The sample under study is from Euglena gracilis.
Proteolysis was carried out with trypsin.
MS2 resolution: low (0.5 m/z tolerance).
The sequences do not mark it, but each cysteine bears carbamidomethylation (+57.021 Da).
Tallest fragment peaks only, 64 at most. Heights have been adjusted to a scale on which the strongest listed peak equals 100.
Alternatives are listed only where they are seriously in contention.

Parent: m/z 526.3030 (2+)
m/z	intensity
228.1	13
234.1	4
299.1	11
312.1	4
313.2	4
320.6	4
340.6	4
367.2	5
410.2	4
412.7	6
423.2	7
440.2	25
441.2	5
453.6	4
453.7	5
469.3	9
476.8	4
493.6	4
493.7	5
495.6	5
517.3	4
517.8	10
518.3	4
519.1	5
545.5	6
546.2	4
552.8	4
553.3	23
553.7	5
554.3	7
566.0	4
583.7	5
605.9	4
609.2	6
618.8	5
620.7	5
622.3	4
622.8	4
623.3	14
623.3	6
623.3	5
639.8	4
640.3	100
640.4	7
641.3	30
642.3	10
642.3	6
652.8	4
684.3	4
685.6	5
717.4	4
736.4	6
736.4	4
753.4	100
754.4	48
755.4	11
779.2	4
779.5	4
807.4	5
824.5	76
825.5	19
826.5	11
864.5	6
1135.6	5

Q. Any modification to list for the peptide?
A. No modification to report.

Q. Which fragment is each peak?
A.
312.1  y(2)
440.2  y(3)
553.3  y(4)
640.3  y(5)
320.6  y(5)^2+
753.4  y(6)
824.5  y(7)
412.7  y(7)^2+
469.3  y(8)^2+
228.1  b(3)
299.1  b(4)
423.2  y(3)-17
622.3  y(5)-18
623.3  y(5)-17
736.4  y(6)-17
807.4  y(7)-17
517.3  prec-18^2+
441.2  y(3) 13C
754.4  y(6) 13C
825.5  y(7) 13C

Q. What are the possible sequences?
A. GGLALSLQHR (prob. 0.99)

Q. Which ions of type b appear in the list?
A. b3 and b4.

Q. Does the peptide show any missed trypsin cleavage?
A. No, none.

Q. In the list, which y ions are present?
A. y2, y3, y4, y5, y6, y7 and y8.

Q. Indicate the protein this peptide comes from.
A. Porin-like protein (Q9FPM7), residues 248 to 257.